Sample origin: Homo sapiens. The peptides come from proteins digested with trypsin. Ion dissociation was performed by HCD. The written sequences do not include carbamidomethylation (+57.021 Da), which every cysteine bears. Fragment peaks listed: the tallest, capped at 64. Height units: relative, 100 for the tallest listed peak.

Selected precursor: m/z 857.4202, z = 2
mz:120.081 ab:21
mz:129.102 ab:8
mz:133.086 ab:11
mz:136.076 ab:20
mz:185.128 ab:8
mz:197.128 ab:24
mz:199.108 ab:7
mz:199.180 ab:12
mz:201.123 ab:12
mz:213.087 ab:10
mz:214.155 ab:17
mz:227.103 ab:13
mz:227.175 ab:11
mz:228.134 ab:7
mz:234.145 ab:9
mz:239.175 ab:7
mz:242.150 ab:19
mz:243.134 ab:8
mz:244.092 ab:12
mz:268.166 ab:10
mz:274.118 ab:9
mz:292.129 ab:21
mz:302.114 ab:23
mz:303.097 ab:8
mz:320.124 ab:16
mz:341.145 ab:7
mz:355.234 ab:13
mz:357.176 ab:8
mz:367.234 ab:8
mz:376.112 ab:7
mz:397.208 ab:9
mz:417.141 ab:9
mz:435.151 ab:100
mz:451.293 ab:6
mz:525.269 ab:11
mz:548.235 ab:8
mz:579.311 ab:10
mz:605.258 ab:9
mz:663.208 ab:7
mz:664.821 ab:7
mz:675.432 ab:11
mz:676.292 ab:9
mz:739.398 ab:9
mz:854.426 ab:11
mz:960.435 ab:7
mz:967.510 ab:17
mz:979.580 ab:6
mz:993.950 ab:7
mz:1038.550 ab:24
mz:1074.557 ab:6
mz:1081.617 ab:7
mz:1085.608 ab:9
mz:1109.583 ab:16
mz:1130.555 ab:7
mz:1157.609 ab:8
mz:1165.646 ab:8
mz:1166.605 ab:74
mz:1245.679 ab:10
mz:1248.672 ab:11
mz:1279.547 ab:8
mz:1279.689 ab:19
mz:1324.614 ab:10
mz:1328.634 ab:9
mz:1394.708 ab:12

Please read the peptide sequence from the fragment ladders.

At charge 2+, a precursor m/z of 857.4202 gives a neutral mass of 1712.826 Da.

y ions read from the C-terminal end; the starting point is water plus a proton (19.018):
y2 234.145: +215.127 = possibly K + S
y3 397.208: +163.063 = Y
y4 525.269: +128.061 = Q
y6 739.398: +214.129 = possibly L/I + T
y7 854.426: +115.028 = D
y8 967.510: +113.084 = L/I
y9 1038.550: +71.040 = A
y10 1109.583: +71.033 = A
y11 1166.605: +57.022 = G
y12 1279.689: +113.084 = L/I
y13 1394.708: +115.019 = D
Delta (MH+ - last y): 319.13 = residues left unassigned

The b series goes from the N-terminus, and its starting value is a proton (1.007):
b? 320.124: +319.117 = residues left unassigned
b? 435.151: +115.027 = D
b? 548.235: +113.084 = L/I
b? 605.258: +57.023 = G
b? 676.292: +71.034 = A

Together the steps give <319.117>DLGAALD<214.129>QY<215.127>, with each open stretch written as its mass. Read L as L or I.

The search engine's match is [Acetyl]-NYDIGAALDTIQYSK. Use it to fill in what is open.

- [Acetyl]-NY: calculated 319.117, observed 319.117
- TI: calculated 214.132, observed 214.129
- SK: calculated 215.127, observed 215.127
Total: 1712.826 Da calculated, 1712.826 Da from the precursor.

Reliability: 0.99
Identified fragments:
ion	m/z
b3	435.151
y11	1166.605
y9	1038.550
b2-H2O	302.114
a2	292.129
immonium Y	136.076
IQ internal	242.150
y12	1279.689
IQ-CO internal	214.155
y8	967.510
y10	1109.583
b2	320.124
y13	1394.708
y7	854.426
y4	525.269
b6	676.292
y2	234.145
b5	605.258
y6	739.398
b3-H2O	417.141
y3	397.208
y1-H2O	129.102
b2-NH3	303.097
DIGA internal	357.176
b4	548.235
AL internal	185.128